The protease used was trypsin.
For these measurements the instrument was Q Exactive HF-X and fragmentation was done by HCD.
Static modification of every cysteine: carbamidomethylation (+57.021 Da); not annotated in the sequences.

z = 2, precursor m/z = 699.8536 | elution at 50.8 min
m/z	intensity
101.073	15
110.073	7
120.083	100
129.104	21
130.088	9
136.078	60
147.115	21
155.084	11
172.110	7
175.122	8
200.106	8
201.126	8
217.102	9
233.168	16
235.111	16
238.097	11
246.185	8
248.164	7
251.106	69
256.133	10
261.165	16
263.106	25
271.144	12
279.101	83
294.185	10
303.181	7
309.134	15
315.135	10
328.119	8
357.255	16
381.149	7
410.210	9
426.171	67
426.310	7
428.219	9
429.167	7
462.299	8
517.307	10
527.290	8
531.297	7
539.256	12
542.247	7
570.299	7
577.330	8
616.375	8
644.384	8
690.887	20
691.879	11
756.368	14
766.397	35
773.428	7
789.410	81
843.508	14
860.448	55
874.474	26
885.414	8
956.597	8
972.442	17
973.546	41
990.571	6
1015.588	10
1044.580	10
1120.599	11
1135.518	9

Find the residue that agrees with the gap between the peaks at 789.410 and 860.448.
The match is alanine (A): gap 71.038, residue mass 71.037.

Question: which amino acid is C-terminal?
K, lysine.

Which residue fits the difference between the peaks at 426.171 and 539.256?
Difference 113.085, in line with leucine or isoleucine (L/I) (residue mass 113.084).

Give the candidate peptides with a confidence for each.
1. DYFLAPDDTITK (prob. 99%)

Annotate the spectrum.
120.083 [imm. F] | 129.104 [y_1-H2O] | 130.088 [y_1-NH3] | 136.078 [imm. Y] | 147.115 [y_1] | 233.168 [FL-CO internal] | 248.164 [y_2] | 251.106 [a_2] | 261.165 [FL internal] | 279.101 [b_2] | 328.119 [PDD internal] | 426.171 [b_3] | 429.167 [PDDT internal] | 462.299 [y_4] | 539.256 [b_4] | 577.330 [y_5] | 789.410 [y_7] | 860.448 [y_8] | 1120.599 [y_10]
Likely co-fragmented peptide: QADQLNLVAEAVK, 2+, precursor 699.89. Ions: 200.106 [b_2] | 246.185 [y_2] | 315.135 [b_3] | 517.307 [y_5] | 616.375 [y_6] | 843.508 [y_8] | 956.597 [y_9]